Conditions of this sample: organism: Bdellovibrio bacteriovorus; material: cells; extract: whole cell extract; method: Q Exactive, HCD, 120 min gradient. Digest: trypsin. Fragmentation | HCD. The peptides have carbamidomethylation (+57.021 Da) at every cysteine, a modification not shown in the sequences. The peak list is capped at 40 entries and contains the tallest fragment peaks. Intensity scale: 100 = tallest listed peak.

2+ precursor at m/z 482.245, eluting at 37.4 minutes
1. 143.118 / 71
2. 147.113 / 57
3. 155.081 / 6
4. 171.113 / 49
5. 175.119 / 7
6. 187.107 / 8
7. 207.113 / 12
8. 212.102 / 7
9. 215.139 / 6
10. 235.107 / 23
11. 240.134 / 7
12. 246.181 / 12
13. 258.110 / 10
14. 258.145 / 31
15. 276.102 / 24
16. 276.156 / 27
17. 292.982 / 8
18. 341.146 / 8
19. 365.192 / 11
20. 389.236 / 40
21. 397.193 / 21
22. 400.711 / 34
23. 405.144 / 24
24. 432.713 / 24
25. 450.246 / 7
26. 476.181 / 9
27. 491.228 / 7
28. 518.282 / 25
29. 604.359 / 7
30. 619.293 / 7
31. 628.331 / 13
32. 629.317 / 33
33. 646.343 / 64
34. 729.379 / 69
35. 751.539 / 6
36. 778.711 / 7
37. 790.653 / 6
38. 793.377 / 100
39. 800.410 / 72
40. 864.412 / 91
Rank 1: VAM[Oxidation]QEIEK
Confidence: very strong
Modifications: oxidation on M3 | Formula: C40H70N10O15S | Calculated mass: 962.4743 Da | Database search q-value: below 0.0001 | Source protein: Cytochrome-c oxidase fixP chain (fixP, Q6MK03)
Assigned peaks:
  143.118 a2
  147.113 y1
  171.113 b2
  258.110 int. QE
  258.145 y2-H2O
  276.102 int. M[Oxidation]Q
  276.156 y2
  365.192 y6-CH4SO++
  389.236 y3
  397.193 y6++
  400.711 y7-CH4SO++
  405.144 int. M[Oxidation]QE
  432.713 y7++
  450.246 prec-CH4SO++
  476.181 int. AM[Oxidation]QE
  518.282 y4
  628.331 y5-H2O
  629.317 y5-NH3
  646.343 y5
  729.379 y6-CH4SO
  793.377 y6
  800.410 y7-CH4SO
  864.412 y7